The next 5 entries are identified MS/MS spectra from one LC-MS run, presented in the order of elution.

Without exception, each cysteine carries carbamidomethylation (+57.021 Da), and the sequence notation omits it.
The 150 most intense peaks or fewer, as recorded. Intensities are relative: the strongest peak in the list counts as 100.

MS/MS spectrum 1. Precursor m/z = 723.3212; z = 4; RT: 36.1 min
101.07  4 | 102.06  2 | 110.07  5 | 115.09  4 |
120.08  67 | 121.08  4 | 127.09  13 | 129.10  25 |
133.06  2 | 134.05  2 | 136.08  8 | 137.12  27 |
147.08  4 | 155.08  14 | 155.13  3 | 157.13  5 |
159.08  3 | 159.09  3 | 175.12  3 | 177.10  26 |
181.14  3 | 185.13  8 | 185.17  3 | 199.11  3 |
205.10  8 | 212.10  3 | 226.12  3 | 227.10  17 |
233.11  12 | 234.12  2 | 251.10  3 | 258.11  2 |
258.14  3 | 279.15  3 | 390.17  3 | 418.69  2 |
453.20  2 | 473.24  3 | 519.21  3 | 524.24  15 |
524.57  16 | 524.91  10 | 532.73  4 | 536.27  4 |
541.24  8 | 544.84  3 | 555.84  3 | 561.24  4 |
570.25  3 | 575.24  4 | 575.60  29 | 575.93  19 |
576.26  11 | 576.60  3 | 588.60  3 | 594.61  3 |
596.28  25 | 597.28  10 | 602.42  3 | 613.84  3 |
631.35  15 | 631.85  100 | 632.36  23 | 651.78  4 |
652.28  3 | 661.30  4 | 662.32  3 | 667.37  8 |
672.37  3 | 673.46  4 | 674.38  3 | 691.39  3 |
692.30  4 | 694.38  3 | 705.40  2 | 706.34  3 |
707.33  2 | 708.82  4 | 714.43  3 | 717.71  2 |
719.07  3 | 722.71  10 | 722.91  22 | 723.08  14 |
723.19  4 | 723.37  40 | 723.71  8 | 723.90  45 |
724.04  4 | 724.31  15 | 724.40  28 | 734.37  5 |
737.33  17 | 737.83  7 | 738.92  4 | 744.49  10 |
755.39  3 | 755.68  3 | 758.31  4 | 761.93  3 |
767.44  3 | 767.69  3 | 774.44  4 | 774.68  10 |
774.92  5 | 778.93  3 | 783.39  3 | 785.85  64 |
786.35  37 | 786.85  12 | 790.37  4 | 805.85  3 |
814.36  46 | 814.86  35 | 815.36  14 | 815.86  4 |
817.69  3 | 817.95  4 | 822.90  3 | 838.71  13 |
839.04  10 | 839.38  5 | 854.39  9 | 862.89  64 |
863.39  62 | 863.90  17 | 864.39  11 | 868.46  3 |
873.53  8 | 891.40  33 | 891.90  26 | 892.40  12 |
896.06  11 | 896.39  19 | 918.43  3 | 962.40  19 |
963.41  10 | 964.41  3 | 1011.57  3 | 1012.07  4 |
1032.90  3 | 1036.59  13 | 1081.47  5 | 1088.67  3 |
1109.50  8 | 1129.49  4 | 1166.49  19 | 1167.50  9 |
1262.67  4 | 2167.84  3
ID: GFGDSRGGGGNFGPGPGSNFRGGSDGYGSGR
Assignment confidence: 90%
Intensity explained: 54% | Bond coverage: 11 of 30 | Source protein: Heterogeneous nuclear ribonucleoproteins A2/B1 (HNRNPA2B1, P22626)
Fragment annotation: 120.08 (immonium F), 862.89 (y_18(2+)), 785.85 (y_16(2+)), 863.39 (y_18(2+)+i), 814.36 (y_17(2+)), 786.35 (y_16(2+)+i), 814.86 (y_17(2+)+i), 891.40 (y_19(2+)), 575.60 (y_18(3+)), 177.10 (a_2), 891.90 (y_19(2+)+i), 596.28 (y_6), 575.93 (y_18(3+)+i), 962.40 (b_11), 896.39 (y_29(3+)+i), 1166.49 (b_13), 863.90 (y_18(2+)+2i), 737.33 (y_15(2+)), 524.57 (y_16(3+)+i), 524.24 (y_16(3+)), 815.36 (y_17(2+)+2i), 155.08 (internal GP), 838.71 (y_27(3+)), 127.09 (internal GP-CO), 892.40 (y_19(2+)+2i), 786.85 (y_16(2+)+2i), 896.06 (y_29(3+)), 839.04 (y_27(3+)+i), 963.41 (b_11+i), 524.91 (y_16(3+)+2i), 597.28 (y_6+i), 1167.50 (b_13+i), 205.10 (b_2), 136.08 (immonium Y), 737.83 (y_15(2+)+i), 1081.47 (b_24-H2O(2+)), 839.38 (y_27(3+)+2i), 815.86 (y_17(2+)+3i), 708.82 (y_14(2+)), 575.24 (b_13-NH3(2+)), 651.78 (b_15-H2O(2+)), 121.08 (immonium F+i), 175.12 (y_1), 805.85 (y_17-NH3(2+)), 719.07 (prec-NH3(4+)), 652.28 (b_15-H2O(2+)+i), 212.10 (internal GPG), 964.41 (b_11+2i), 234.12 (a_3)

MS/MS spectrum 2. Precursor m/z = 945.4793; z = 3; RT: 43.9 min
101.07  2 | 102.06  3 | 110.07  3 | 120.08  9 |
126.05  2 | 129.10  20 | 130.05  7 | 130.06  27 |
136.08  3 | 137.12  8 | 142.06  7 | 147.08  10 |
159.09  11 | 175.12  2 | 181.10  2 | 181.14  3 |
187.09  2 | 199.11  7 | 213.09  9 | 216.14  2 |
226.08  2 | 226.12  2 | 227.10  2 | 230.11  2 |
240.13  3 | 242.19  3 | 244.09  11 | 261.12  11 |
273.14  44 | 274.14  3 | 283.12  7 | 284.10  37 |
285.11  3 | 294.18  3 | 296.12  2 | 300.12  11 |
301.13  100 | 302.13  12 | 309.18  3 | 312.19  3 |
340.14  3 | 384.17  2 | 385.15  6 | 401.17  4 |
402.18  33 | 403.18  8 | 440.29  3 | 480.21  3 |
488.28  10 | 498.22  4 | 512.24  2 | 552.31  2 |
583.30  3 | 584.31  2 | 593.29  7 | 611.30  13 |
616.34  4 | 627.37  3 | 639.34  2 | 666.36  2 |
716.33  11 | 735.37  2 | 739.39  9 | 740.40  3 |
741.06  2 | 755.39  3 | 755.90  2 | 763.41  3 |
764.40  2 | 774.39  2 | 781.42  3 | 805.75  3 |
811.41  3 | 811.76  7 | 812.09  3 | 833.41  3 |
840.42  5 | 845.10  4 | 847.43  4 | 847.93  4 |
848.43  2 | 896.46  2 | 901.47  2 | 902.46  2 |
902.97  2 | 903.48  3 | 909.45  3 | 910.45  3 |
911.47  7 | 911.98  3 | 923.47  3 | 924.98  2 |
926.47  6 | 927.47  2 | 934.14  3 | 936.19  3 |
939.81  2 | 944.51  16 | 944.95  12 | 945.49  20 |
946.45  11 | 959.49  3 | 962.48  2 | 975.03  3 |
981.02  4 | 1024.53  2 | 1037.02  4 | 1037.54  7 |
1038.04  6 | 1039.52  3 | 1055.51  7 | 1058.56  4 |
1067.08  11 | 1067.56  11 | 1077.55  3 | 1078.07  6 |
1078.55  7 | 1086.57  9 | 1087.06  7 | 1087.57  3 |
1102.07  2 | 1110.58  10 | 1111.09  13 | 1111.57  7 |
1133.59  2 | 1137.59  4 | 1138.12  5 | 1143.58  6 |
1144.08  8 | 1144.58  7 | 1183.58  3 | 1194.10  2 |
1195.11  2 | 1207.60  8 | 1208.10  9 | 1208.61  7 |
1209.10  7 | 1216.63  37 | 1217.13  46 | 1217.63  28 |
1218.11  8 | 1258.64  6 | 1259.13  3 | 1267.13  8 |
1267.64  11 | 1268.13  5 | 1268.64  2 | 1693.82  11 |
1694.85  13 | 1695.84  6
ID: NWTPDSPTIKPSPAASKEYFQKVNQ isolated at M+1
Assignment confidence: 90%
Intensity explained: 60% | Bond coverage: 14 of 24 | Source protein: Thioredoxin-dependent peroxide reductase, mitochondrial (PRDX3, P30048)
Fragment annotation: 301.13 (b_2), 1217.13 (y_22(2+)+i), 273.14 (a_2), 284.10 (b_2-NH3), 1216.63 (y_22(2+)), 402.18 (b_3), 1217.63 (y_22(2+)+2i), 611.30 (internal PDSPTI), 302.13 (b_2+i), 261.12 (y_2), 1067.08 (y_19(2+)), 300.12 (internal PDS), 159.09 (immonium W), 244.09 (y_2-NH3), 1267.64 (y_23(2+)+i), 1110.58 (y_20(2+)), 488.28 (y_4), 147.08 (y_1), 120.08 (immonium F), 213.09 (internal PD), 1208.10 (y_22-H2O(2+)+i), 1267.13 (y_23(2+)), 403.18 (b_3+i), 1207.60 (y_22-H2O(2+)), 911.47 (y_16(2+)), 1208.61 (y_22-H2O(2+)+2i), 199.11 (internal TP), 1055.51 (y_8), 130.05 (y_1-NH3), 283.12 (b_2-H2O), 385.15 (b_3-NH3), 926.47 (y_7), 1258.64 (y_23-NH3(2+)), 1268.13 (y_23(2+)+2i), 498.22 (internal PDSPT), 847.93 (y_15(2+)+i), 401.17 (internal TPDS), 847.43 (y_15(2+)), 845.10 (y_23(3+)), 616.34 (y_5), 1058.56 (y_19-NH3(2+)), 583.30 (y_9-H2O(2+)), 911.98 (y_16(2+)+i), 242.19 (internal IK), 440.29 (internal PTIK), 136.08 (immonium Y), 240.13 (internal PAA), 274.14 (a_2+i), 909.45 (y_7-NH3), 755.39 (y_13(2+)), 102.06 (immonium E), 763.41 (y_6), 312.19 (internal PTI), 294.18 (internal PTI-H2O), 959.49 (y_17-NH3(2+)), 1102.07 (y_20-NH3(2+)), 902.97 (y_16-NH3(2+)), 101.07 (immonium Q), 584.31 (internal PAASKE), 230.11 (internal AAS), 1268.64 (y_23(2+)+3i), 848.43 (y_15(2+)+2i), 181.10 (internal TP-H2O), 384.17 (b_3-H2O), 927.47 (y_7+i), 902.46 (y_16-H2O(2+)), 216.14 (internal SK)

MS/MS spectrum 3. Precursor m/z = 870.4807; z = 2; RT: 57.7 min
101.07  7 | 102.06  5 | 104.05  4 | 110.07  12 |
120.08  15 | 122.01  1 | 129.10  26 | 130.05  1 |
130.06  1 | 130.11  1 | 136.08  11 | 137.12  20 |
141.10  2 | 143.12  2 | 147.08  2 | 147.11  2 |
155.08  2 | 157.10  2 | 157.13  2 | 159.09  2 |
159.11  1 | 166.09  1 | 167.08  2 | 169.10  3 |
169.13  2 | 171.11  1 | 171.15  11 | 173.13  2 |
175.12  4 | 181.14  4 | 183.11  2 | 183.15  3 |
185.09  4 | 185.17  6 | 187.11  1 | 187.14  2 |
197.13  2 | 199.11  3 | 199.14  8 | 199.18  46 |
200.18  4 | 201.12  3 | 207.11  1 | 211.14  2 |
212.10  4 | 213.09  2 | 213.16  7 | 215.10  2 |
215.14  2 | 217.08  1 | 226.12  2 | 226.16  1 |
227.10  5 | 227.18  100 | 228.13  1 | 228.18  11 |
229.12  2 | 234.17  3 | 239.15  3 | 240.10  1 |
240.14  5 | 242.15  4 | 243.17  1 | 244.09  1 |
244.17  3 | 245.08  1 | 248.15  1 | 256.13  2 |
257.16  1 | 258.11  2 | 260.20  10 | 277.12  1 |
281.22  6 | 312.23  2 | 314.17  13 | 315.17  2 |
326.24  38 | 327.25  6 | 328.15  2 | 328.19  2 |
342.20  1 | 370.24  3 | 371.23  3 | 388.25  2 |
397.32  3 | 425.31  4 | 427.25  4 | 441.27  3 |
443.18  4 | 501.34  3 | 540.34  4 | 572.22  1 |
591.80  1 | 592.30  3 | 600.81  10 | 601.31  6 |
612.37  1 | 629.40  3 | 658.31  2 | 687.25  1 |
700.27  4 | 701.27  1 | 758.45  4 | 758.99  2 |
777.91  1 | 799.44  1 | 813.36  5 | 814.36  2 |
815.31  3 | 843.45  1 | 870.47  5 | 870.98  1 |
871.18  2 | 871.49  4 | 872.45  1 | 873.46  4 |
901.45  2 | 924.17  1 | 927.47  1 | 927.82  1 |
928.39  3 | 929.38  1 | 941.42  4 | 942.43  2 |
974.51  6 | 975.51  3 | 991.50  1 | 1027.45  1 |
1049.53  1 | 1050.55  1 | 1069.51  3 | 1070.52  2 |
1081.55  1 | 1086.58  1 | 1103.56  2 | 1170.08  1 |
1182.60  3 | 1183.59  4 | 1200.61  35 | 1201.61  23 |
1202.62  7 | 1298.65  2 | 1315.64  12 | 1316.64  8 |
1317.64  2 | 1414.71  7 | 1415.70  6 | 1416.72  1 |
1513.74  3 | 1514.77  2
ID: LLVVDPETDEQLQKL
Assignment confidence: 99%
Intensity explained: 65% | Bond coverage: 12 of 14 | Source protein: Na(+)/H(+) exchange regulatory cofactor NHE-RF1 (NHERF1, O14745)
Fragment annotation: 227.18 (b_2), 199.18 (a_2), 326.24 (b_3), 1200.61 (y_10), 1201.61 (y_10+i), 314.17 (internal VVD), 1315.64 (y_11), 228.18 (b_2+i), 171.15 (internal VV-CO), 600.81 (y_10(2+)), 260.20 (y_2), 199.14 (internal VV), 1316.64 (y_11+i), 213.16 (internal LV), 1414.71 (y_12), 1202.62 (y_10+2i), 101.07 (immonium Q), 1415.70 (y_12+i), 974.51 (y_8), 601.31 (y_10(2+)+i), 327.25 (b_3+i), 185.17 (internal LV-CO), 102.06 (immonium E), 227.10 (internal PE), 185.09 (internal DP-CO), 700.27 (internal PETDEQ), 200.18 (a_2+i), 443.18 (internal DPET), 873.46 (y_7), 540.34 (b_5), 427.25 (internal LVVD), 1183.59 (y_10-NH3), 242.15 (internal QL), 425.31 (b_4), 758.45 (y_6), 397.32 (a_4), 370.24 (y_3-H2O), 199.11 (internal PE-CO), 371.23 (y_3-NH3), 592.30 (y_10-NH3(2+)), 1182.60 (y_10-H2O), 629.40 (y_5), 501.34 (y_4), 388.25 (y_3), 213.09 (internal DP), 315.17 (internal VVD+i), 1317.64 (y_11+2i), 312.23 (internal LVV), 1103.56 (y_9), 258.11 (internal EQ), 328.15 (internal PET), 215.10 (internal VD), 257.16 (internal QK), 245.08 (internal DE), 591.80 (y_10-H2O(2+)), 701.27 (internal PETDEQ+i), 217.08 (internal TD), 1416.72 (y_12+2i), 572.22 (internal PETDE), 187.11 (internal VD-CO), 243.17 (y_2-NH3), 240.10 (internal EQ-H2O), 612.37 (y_5-NH3)

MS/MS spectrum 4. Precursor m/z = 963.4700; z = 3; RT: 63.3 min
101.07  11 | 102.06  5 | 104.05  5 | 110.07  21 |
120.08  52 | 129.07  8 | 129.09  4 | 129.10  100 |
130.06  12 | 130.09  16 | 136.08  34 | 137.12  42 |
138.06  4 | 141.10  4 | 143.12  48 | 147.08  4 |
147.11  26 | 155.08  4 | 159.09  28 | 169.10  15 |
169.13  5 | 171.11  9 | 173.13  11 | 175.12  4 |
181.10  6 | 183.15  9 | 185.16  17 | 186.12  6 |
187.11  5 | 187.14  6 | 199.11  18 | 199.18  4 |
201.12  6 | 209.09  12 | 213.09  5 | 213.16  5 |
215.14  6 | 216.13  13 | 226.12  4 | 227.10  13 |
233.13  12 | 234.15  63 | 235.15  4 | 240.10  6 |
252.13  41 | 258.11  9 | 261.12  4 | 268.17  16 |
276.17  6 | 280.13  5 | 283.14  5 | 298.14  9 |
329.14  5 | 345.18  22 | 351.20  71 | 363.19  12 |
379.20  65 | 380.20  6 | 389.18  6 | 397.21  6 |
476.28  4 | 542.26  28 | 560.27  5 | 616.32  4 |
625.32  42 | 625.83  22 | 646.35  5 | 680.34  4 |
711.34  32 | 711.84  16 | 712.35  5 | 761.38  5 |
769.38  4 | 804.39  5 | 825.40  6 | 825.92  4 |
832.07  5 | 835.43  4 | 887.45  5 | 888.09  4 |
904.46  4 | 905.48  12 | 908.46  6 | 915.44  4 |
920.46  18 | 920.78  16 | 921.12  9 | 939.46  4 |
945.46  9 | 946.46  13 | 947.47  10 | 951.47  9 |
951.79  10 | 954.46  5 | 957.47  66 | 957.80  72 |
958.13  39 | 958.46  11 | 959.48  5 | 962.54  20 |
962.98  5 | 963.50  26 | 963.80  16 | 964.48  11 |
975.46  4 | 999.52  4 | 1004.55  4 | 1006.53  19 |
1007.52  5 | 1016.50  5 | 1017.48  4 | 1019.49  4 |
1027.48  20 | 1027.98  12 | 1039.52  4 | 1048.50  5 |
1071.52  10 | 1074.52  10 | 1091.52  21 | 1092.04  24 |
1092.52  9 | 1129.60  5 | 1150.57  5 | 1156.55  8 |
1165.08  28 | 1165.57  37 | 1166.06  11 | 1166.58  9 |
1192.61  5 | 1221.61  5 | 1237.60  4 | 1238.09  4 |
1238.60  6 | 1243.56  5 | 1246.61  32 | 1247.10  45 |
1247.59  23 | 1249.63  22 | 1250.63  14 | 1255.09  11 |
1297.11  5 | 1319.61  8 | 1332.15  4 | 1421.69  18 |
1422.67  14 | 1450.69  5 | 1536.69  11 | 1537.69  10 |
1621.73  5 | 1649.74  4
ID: EPAVYFKEQFLDGDGWTSRWIESK
Assignment confidence: 99%
Intensity explained: 66% | Bond coverage: 17 of 23 | Source protein: Calreticulin (CALR, P27797)
Fragment annotation: 129.10 (y_1-H2O), 957.80 (prec-H2O(3+)+i), 957.47 (prec-H2O(3+)), 379.20 (b_4-H2O), 234.15 (y_2), 120.08 (immonium F), 143.12 (internal AV-CO), 1247.10 (y_20(2+)+i), 625.32 (y_10(2+)), 958.13 (prec-H2O(3+)+2i), 1165.57 (y_19(2+)+i), 136.08 (immonium Y), 711.34 (y_12(2+)), 1246.61 (y_20(2+)), 1165.08 (y_19(2+)), 159.09 (immonium W), 542.26 (b_5-H2O), 147.11 (y_1), 1247.59 (y_20(2+)+2i), 625.83 (y_10(2+)+i), 1249.63 (y_10), 345.18 (y_3-H2O), 1091.52 (y_18(2+)), 1027.48 (y_17(2+)), 1006.53 (y_8), 199.11 (a_2), 1421.69 (y_12), 130.09 (y_1-NH3), 711.84 (y_12(2+)+i), 268.17 (internal PAV), 169.10 (internal PA), 1250.63 (y_10+i), 216.13 (y_2-H2O), 946.46 (b_8-H2O), 227.10 (b_2), 1027.98 (y_17(2+)+i), 209.09 (b_2-H2O), 363.19 (y_3), 905.48 (y_7), 958.46 (prec-H2O(3+)+3i), 101.07 (immonium Q), 1255.09 (b_21-NH3(2+)), 1536.69 (y_13), 1074.52 (b_9-H2O), 1537.69 (y_13+i), 298.14 (b_3), 258.11 (internal EQ), 171.11 (internal AV), 1156.55 (y_19-NH3(2+)), 1319.61 (b_22-NH3(2+)), 240.10 (internal EQ-H2O), 397.21 (b_4), 380.20 (b_4-H2O+i), 1238.60 (y_20-H2O(2+)+2i), 825.40 (y_14(2+)), 276.17 (internal FK), 1450.69 (b_12-NH3), 560.27 (b_5), 1621.73 (b_14-H2O), 1192.61 (y_9), 102.06 (a_1), 280.13 (b_3-H2O), 954.46 (y_16-NH3(2+)), 1221.61 (b_10-H2O), 835.43 (b_7), 476.28 (y_4), 235.15 (y_2+i), 1237.60 (y_20-H2O(2+)), 616.32 (y_10-H2O(2+)), 141.10 (internal PA-CO), 1238.09 (y_20-H2O(2+)+i)

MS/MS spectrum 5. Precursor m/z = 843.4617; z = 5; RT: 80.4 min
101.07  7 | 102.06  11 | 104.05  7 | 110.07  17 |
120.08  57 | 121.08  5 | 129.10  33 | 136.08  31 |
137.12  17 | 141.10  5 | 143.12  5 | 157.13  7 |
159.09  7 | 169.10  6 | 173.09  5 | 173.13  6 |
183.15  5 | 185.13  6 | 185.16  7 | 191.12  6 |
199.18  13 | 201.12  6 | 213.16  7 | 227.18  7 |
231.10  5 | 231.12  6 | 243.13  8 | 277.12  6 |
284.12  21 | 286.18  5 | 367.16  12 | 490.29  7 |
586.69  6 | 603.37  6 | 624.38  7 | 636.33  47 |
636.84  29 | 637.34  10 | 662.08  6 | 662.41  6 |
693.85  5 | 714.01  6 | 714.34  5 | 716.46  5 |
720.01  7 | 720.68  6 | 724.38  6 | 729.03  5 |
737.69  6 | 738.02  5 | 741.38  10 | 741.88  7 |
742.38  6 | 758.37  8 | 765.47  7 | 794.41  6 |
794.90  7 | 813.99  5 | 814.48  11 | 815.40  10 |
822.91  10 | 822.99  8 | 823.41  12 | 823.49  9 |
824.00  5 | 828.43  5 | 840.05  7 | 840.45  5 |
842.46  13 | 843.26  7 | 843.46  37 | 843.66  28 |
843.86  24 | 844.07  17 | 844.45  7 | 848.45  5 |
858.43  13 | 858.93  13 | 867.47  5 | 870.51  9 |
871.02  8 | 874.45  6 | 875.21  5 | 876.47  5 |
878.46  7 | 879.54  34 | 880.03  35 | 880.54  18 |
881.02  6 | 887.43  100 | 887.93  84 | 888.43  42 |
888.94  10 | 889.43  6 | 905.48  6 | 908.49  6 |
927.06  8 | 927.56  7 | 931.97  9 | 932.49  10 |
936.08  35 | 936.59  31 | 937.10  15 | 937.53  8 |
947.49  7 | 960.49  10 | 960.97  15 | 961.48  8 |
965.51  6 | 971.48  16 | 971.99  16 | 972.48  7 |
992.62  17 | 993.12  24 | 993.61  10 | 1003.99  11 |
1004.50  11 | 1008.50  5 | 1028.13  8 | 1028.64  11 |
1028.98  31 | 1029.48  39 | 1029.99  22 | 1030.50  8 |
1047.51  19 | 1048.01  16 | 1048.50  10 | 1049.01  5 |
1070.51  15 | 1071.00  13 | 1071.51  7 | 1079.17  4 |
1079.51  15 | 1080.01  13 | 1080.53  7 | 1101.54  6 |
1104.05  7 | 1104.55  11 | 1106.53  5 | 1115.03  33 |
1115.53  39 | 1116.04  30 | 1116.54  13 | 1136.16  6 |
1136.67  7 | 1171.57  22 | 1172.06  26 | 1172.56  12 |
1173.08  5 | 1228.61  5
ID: ADITGRYSNRLYAYEPADTALLLDNMKKALKLLKTEL isolated at M+1
Assignment confidence: 90%
Intensity explained: 61% | Bond coverage: 14 of 36 | Source protein: Anterior gradient protein 2 homolog (AGR2, O95994)
Fragment annotation: 887.43 (b_15(2+)), 887.93 (b_15(2+)+i), 888.43 (b_15(2+)+2i), 1115.53 (b_20(2+)+i), 1029.48 (b_18(2+)+i), 843.46 (prec(5+)+i), 880.03 (y_15(2+)+i), 936.08 (y_16(2+)), 879.54 (y_15(2+)), 1115.03 (b_20(2+)), 136.08 (immonium Y), 1028.98 (b_18(2+)), 1116.04 (b_20(2+)+2i), 843.66 (prec(5+)+2i), 1172.06 (b_21(2+)+i), 993.12 (y_17(2+)+i), 843.86 (prec(5+)+3i), 1029.99 (b_18(2+)+2i), 1171.57 (b_21(2+)), 284.12 (internal PAD), 880.54 (y_15(2+)+2i), 992.62 (y_17(2+)), 971.99 (b_17(2+)+i), 971.48 (b_17(2+)), 1070.51 (b_19-H2O(2+)), 1079.51 (b_19(2+)), 1116.54 (b_20(2+)+3i), 1071.00 (b_19-H2O(2+)+i), 199.18 (internal LL-CO), 1080.01 (b_19(2+)+i), 1172.56 (b_21(2+)+2i), 823.41 (b_14(2+)+i), 102.06 (immonium E), 814.48 (y_14-NH3(2+)), 741.38 (b_13(2+)), 822.91 (b_14(2+)), 888.94 (b_15(2+)+3i), 823.49 (y_14(2+)+i), 870.51 (y_15-H2O(2+)), 871.02 (y_15-H2O(2+)+i), 1028.13 (y_18(2+)), 927.06 (y_16-H2O(2+)), 822.99 (y_14(2+)), 243.13 (y_2-H2O), 1030.50 (b_18(2+)+3i), 104.05 (immonium M), 720.01 (b_19(3+)), 490.29 (y_4), 741.88 (b_13(2+)+i), 624.38 (y_16(3+)), 1071.51 (b_19-H2O(2+)+2i), 227.18 (internal LL), 927.56 (y_16-H2O(2+)+i), 843.26 (prec(5+)), 1136.67 (y_20(2+)+i), 765.47 (y_13(2+)), 157.13 (internal AL-CO), 169.10 (internal PA), 185.13 (internal AL), 1136.16 (y_20(2+)), 586.69 (y_15(3+)), 662.08 (y_17(3+)), 603.37 (y_5), 742.38 (b_13(2+)+2i), 662.41 (y_17(3+)+i), 173.09 (internal TA), 1106.53 (b_20-NH3(2+)), 286.18 (internal TAL), 141.10 (internal PA-CO), 824.00 (y_14(2+)+2i), 231.10 (internal TE), 813.99 (y_14-H2O(2+)), 716.46 (y_6)

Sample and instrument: The sample analysed here came from Homo sapiens. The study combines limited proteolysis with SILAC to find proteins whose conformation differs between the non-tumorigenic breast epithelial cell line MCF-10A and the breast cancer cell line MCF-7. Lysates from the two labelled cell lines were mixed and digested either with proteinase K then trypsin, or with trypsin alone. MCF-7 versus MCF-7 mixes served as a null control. Recorded for this sample: strain: MCF-7; material: cell lysate; method: SILAC, Q Exactive; silac pair: MCF-7 vs MCF-7 control. Ion dissociation was performed by HCD.